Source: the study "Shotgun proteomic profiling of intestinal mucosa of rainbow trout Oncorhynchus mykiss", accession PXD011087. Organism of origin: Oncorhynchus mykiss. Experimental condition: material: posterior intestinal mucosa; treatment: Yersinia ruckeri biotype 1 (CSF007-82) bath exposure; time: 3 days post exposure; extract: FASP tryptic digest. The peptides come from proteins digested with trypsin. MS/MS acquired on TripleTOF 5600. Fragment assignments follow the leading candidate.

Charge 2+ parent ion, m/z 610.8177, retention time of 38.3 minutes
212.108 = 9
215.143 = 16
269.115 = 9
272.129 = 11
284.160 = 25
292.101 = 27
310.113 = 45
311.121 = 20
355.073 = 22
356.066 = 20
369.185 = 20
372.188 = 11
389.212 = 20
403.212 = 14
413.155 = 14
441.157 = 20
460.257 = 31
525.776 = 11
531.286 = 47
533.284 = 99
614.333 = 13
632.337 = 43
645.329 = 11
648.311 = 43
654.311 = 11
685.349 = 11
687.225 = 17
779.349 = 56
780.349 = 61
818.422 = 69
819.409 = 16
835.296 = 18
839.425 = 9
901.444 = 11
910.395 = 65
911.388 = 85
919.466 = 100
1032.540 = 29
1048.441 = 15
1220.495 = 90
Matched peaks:
y3 +NQK: 389.212
y4 +A: 460.257
y5 +A: 531.286
y6 +T: 632.337
y7 +W: 818.422
y8 +T: 919.466
y9 +L: 1032.540
b4: 403.212
y3-NH3: 372.188
y6-H2O: 614.333
y8-H2O: 901.444
b3-H2O: 284.160
Peptide call: STLTWTAANQK
Reliability: 0.99
PTMs: none; Formula: C53H85N15O18; Mass error: +0.9 ppm; Share of listed intensity explained: 33%; Observed mass: 1219.621 Da; Order not fixed by the main ion series: S1-T2, N9-K11